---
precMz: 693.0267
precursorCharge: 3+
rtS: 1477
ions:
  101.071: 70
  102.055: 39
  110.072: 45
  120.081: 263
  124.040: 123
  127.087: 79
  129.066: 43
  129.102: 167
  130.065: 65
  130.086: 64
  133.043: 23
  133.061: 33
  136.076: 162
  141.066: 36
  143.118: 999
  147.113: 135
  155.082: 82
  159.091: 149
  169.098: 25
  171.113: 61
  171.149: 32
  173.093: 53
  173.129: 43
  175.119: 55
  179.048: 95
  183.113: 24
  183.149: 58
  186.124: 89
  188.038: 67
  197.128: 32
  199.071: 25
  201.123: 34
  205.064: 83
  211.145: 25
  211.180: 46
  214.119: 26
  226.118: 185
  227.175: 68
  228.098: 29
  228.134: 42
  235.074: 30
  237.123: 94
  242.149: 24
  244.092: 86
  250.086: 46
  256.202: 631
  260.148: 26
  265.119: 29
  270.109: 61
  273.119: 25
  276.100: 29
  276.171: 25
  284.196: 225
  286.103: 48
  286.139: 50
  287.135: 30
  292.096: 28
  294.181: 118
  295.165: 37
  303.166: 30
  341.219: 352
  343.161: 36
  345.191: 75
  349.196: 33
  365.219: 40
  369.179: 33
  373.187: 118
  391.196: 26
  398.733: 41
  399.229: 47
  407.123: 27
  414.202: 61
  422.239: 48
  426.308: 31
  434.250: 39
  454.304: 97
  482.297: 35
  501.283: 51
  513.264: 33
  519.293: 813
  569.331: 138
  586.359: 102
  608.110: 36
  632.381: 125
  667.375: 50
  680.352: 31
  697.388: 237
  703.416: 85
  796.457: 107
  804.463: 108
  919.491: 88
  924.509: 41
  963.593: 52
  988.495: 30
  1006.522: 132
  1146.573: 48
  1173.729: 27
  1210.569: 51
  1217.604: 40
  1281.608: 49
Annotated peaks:
147.113 y1
294.181 y2
365.219 y3
183.113 y3++
422.239 y4
519.293 y5
260.148 y5++
632.381 y6
703.416 y7
804.463 y8
919.491 y9
1006.522 y10
1210.569 y12
1281.608 y13
171.113 b1
284.196 b2
341.219 b3
454.304 b4
569.331 b5
697.388 b6
796.457 b7
924.509 b9
129.102 y1-H2O
130.086 y1-NH3
276.171 y2-H2O
1146.573 y12-CH4SO
143.118 a1
256.202 a2
426.308 a4
127.087 internal-PG-CO
129.066 internal-AG
155.082 internal-PG
173.093 internal-TA
183.149 internal-LP-CO
205.064 internal-GM[Oxidation]
211.145 internal-LP
226.118 internal-PGA
228.134 internal-QV
235.074 internal-M[Oxidation]S
244.092 internal-DQ
276.100 internal-AGM[Oxidation]
286.139 internal-GLD
292.096 internal-GM[Oxidation]S
343.161 internal-DQV
373.187 internal-PGAF
407.123 internal-GM[Oxidation]SD
414.202 internal-GLDQ
101.071 imm. Q
120.081 imm. F
Peptide call: [Carbamidomethyl]-IIGLDQVAGM[Oxidation]SDTALPGAFK, probability 0.90
Modified residues: carbamidomethylation on the N-terminus and oxidation on M10; Matched intensity: 72%; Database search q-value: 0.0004; Source protein: Myosin-9 (PAL_GLEAN10015410, L5KG11); Position in protein: 639-658; Protein's organism: Pteropus alecto; Measured neutral mass: 2076.058 Da; Order taken from the database: none

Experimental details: Proteolysis was carried out with trypsin. Instrument: Q Exactive HF, HCD.